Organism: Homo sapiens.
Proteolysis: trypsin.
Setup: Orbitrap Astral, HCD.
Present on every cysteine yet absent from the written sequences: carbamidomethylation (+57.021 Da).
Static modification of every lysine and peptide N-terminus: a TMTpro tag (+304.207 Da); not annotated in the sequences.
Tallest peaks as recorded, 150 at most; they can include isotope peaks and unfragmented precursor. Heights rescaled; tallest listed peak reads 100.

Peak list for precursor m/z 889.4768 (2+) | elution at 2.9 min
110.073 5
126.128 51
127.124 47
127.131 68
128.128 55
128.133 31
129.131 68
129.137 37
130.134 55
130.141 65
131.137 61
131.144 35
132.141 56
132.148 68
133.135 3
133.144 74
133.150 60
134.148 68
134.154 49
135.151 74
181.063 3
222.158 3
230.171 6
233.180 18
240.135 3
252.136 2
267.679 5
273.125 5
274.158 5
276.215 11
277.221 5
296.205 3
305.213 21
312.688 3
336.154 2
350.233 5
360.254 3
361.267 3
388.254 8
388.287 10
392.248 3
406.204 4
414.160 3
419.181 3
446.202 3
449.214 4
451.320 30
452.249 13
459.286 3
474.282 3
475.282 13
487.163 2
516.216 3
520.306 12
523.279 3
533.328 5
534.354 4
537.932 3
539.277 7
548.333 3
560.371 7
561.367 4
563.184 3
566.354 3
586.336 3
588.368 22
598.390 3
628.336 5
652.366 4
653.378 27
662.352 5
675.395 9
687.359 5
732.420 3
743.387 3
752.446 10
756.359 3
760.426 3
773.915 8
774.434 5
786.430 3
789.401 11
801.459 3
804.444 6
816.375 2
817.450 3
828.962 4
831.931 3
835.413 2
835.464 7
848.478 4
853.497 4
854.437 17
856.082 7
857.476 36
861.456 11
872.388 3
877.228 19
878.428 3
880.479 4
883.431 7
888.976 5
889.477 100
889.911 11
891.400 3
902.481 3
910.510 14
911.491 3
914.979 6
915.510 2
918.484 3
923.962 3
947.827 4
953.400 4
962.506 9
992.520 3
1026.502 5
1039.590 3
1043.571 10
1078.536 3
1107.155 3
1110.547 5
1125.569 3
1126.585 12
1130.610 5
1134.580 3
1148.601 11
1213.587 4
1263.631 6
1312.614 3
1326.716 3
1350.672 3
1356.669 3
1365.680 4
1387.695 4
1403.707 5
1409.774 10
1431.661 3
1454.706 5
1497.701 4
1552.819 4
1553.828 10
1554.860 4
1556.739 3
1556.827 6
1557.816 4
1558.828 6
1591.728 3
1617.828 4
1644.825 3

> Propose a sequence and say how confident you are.
  M[+15.9949]SISEGTVSDK: confident, 99%

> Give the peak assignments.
{"126.128": "reporter", "127.124": "reporter", "127.131": "reporter", "128.128": "reporter", "128.133": "reporter", "129.131": "reporter", "129.137": "reporter", "130.134": "reporter", "130.141": "reporter", "131.137": "reporter", "131.144": "reporter", "132.141": "reporter", "132.148": "reporter", "133.144": "reporter", "133.150": "reporter", "134.148": "reporter", "134.154": "reporter", "135.151": "reporter", "305.213": "cleaved tag", "451.320": "y1", "452.249": "b1", "475.282": "b2-CH4SO", "539.277": "b2", "548.333": "y2-H2O", "566.354": "y2", "588.368": "b3-CH4SO", "652.366": "b3", "653.378": "y3", "675.395": "b4-CH4SO", "752.446": "y4", "804.444": "b5-CH4SO", "853.497": "y5", "857.476": "parent-CH4SO^2", "880.479": "parent-H2O^2", "889.477": "parent^2", "910.510": "y6", "962.506": "b7-CH4SO", "1026.502": "b7", "1125.569": "b8", "1126.585": "y8", "1263.631": "b10-CH4SO", "1326.716": "y10"}

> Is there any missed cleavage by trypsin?
None present.